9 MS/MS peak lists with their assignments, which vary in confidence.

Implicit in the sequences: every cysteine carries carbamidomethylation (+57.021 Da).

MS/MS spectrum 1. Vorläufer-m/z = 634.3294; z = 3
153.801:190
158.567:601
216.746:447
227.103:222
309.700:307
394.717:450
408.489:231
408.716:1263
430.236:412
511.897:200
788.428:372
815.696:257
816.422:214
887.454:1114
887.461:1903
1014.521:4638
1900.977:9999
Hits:
1. LHRANSHAPEAVVEGASR, 60%
2. another sequence or form, 40%
Annotated peaks: parent = 1900.977 | y10 = 1014.521 | b8 = 887.461 | b7^2 = 408.716 | y8^2 = 394.717 | y8 = 788.428 | b7 = 816.422

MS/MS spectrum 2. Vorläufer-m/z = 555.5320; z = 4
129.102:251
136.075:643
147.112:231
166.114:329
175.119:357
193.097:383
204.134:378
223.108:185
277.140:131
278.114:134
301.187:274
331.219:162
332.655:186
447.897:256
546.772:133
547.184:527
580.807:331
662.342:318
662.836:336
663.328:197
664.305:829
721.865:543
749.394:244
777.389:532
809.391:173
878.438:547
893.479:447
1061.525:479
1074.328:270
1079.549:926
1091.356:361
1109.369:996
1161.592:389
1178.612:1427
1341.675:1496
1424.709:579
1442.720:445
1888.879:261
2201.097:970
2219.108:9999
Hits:
1. SYREQITYVADRPGHDRR, 90%
Mods: none
Formula: C94H147N33O30
Theoretical neutral mass: 2218.0992 Da
Share of listed intensity explained: 79%
Bonds covered: 8 of 17
Annotated peaks: parent = 2219.108 | y11 = 1341.675 | y10 = 1178.612 | y9 = 1079.549 | b5 = 664.305 | imm Y = 136.075 | y12-H2O = 1424.709 | b7 = 878.438 | y12^2 = 721.865 | b6 = 777.389 | y9-H2O = 1061.525 | y7 = 893.479 | y12 = 1442.720 | y10-NH3 = 1161.592 | y1 = 175.119 | y10-H2O^2 = 580.807 | y2^2 = 166.114 | y11-H2O^2 = 662.342 | b16 = 1888.879 | y11^3 = 447.897 | a6 = 749.394 | b5^2 = 332.655 | a2 = 223.108 | y2 = 331.219

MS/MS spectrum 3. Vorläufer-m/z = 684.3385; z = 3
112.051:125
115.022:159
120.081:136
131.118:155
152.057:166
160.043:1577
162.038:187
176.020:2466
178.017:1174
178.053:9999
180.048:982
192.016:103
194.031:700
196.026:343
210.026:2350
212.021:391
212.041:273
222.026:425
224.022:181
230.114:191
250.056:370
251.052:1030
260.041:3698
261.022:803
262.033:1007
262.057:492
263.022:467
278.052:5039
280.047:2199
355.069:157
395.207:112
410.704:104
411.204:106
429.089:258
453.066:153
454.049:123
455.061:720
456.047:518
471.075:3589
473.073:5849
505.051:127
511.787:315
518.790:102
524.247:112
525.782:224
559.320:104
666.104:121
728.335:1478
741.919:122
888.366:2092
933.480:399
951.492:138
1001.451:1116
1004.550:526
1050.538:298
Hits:
1. EGTLHKGDIVLCGFEYGR, 90%
Mods: only the fixed ones
Formula: C90H139N25O28S
Theoretical neutral mass: 2049.9942 Da
Share of listed intensity explained: 11%
Bonds covered: 6 of 17
Annotated peaks: y7 = 888.366 | y6 = 728.335 | y8 = 1001.451 | b9-H2O = 933.480 | b10^2 = 525.782 | b9 = 951.492 | imm F = 120.081 | y4 = 524.247 | y3 = 395.207 | b8-H2O^2 iso1 = 411.204 | b8-H2O^2 = 410.704

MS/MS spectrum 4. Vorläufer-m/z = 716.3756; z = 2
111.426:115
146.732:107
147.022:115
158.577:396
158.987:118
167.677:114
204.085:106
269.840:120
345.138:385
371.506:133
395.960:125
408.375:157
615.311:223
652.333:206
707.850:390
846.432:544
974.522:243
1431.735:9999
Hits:
1. TNELKADEERVK, 90%
Mods: none
Formula: C59H102N18O23
Theoretical neutral mass: 1430.7365 Da
Share of listed intensity explained: 85%
Bonds covered: 3 of 11
Annotated peaks: parent = 1431.735 | y7 = 846.432 | parent-NH3^2 = 707.850 | b3 = 345.138 | y8 = 974.522

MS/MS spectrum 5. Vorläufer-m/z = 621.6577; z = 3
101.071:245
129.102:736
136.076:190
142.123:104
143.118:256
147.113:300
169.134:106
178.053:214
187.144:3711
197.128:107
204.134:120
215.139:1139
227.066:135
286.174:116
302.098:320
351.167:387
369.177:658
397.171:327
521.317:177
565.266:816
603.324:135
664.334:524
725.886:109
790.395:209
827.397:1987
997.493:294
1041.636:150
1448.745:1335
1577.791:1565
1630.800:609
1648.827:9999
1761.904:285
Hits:
1. TLAEGQRVEFEITNGAK, 90%
Mods: none
Formula: C80H131N23O28
Theoretical neutral mass: 1861.9534 Da
Share of listed intensity explained: 71%
Bonds covered: 5 of 16
Annotated peaks: y15 = 1648.827 | a2 = 187.144 | y14 = 1577.791 | y13 = 1448.745 | b2 = 215.139 | y1-H2O = 129.102 | y1 = 147.113 | y16 = 1761.904 | imm Q = 101.071 | b3 = 286.174 | b2-H2O = 197.128

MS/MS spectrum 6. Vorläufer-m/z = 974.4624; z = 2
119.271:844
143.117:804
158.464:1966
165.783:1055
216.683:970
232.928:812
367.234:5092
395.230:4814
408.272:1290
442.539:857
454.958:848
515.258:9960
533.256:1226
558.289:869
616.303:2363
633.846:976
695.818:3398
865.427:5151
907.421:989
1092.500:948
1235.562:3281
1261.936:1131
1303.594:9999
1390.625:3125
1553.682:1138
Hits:
1. (pyro)-QIGIYSPNGQQYTPQDR, 90%
Mods: cyclisation to pyroglutamate on the N-terminus
Formula: C85H126N24O29
Theoretical neutral mass: 1946.9123 Da
Share of listed intensity explained: 67%
Bonds covered: 7 of 16
Annotated peaks: y11 = 1303.594 | y4 = 515.258 | a4 = 367.234 | b4 = 395.230 | y12^2 = 695.818 | y12 = 1390.625 | y5 = 616.303 | y13 = 1553.682 | y7 = 907.421 | y9 = 1092.500 | b5 = 558.289

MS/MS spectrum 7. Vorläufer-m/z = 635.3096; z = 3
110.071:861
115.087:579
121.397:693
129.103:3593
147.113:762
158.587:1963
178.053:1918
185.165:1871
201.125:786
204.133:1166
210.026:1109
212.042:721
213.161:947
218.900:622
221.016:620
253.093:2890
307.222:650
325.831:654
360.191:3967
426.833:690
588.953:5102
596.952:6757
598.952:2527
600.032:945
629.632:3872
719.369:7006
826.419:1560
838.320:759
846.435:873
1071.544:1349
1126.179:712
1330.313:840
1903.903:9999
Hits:
1. DHDDVQQHVDVLLADGK, 90%
Mods: none
Formula: C80H126N24O30
Theoretical neutral mass: 1902.9072 Da
Share of listed intensity explained: 37%
Bonds covered: 4 of 16
Annotated peaks: parent = 1903.903 | parent-NH3^3 = 629.632 | y1-H2O = 129.103 | b2 = 253.093 | y15^2 = 826.419 | y2 = 204.133 | imm H = 110.071 | y1 = 147.113 | b7 = 838.320

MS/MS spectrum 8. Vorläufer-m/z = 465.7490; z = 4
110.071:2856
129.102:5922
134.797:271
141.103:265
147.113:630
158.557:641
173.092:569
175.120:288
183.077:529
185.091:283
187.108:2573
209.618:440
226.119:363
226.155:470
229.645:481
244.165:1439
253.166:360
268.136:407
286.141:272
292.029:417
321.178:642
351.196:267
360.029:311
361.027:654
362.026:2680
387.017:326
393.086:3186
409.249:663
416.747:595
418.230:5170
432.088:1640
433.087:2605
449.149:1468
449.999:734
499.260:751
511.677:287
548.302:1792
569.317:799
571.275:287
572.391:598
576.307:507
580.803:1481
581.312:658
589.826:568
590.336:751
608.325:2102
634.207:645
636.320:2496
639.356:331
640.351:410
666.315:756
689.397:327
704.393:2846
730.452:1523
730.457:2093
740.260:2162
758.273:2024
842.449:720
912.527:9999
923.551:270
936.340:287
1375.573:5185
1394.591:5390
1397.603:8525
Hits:
1. IRNGQAANKAAVTM(ox)PSSK, 90%
Mods: oxidation on M14
Formula: C76H134N26O26S
Theoretical neutral mass: 1858.9683 Da
Share of listed intensity explained: 18%
Bonds covered: 7 of 17
Annotated peaks: y1-H2O = 129.102 | y4 = 418.230 | b11^2 = 548.302 | b5 = 569.317 | y6 = 666.315 | y3 = 321.178 | y1 = 147.113 | y4^2 = 209.618 | b6 = 640.351 | b2-NH3 = 253.166 | b13-H2O^2 = 639.356

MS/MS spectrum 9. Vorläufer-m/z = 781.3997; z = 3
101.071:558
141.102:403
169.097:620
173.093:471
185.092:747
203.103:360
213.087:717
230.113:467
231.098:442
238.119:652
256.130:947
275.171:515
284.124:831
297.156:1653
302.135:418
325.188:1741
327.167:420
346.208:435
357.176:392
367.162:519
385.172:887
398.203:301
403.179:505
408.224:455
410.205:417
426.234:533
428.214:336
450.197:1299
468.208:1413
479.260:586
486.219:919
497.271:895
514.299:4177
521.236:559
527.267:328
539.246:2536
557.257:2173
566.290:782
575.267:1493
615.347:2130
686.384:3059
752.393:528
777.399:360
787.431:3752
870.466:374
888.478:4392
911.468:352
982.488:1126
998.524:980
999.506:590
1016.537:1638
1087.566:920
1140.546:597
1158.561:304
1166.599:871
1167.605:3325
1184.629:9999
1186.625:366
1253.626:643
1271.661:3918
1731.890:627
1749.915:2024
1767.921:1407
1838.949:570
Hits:
1. ETATTAPVQTASPAQTTATPAAGAK, 99%
Mods: none
Formula: C98H164N28O38
Theoretical neutral mass: 2341.1761 Da
Share of listed intensity explained: 84%
Bonds covered: 16 of 24
Annotated peaks: y13 = 1184.629 | y10 = 888.478 | y6 = 514.299 | y14 = 1271.661 | y9 = 787.431 | y13-NH3 = 1167.605 | y8 = 686.384 | b6-H2O = 557.257 | y7 = 615.347 | y19-H2O = 1749.915 | int(PVQ) = 325.188 | int(PAQ) = 297.156 | y11 = 1016.537 | b6 = 575.267 | y19 = 1767.921 | b10-H2O = 982.488 | y11-H2O = 998.524 | int(ASP) = 256.130 | y12 = 1087.566 | b5-H2O = 486.219 | y6-NH3 = 497.271 | b4-H2O = 385.172 | b3-H2O = 284.124 | int(SP) = 185.092 | b2-H2O = 213.087 | int(ASP-H2O) = 238.119 | int(AP) = 169.097 | b12-H2O = 1140.546 | y11-NH3 = 999.506 | y20 = 1838.949 | imm Q = 101.071 | int(PVQT) = 426.234 | y3 = 275.171 | b4 = 403.179 | int(TA) = 173.093 | int(QT) = 230.113 | b2 = 231.098 | y4 = 346.208 | int(ASPA) = 327.167 | b3 = 302.135 | int(AP-CO) = 141.102 | int(TASP) = 357.176 | y10-H2O = 870.466 | a2 = 203.103 | y17-H2O^2 = 777.399 | y20-NH3^2 = 911.468 | b12 = 1158.561 | int(PAQT) = 398.203

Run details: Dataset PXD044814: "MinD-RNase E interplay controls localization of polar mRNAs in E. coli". organism=Escherichia coli. Minicells purified and lysed; anti-GFP pull-down of MS2-GFP-bound mRNA-protein complexes; on-bead trypsin digestion, C18 stage tips; nano-UPLC (Easy-nLC1000) 240-min gradient on Q Exactive Plus, HCD; MaxQuant/Perseus analysis. Proteolysis: trypsin. Instrument | Q Exactive Plus. Where isotope peaks gave a fragment's charge, it was converted to its singly charged m/z.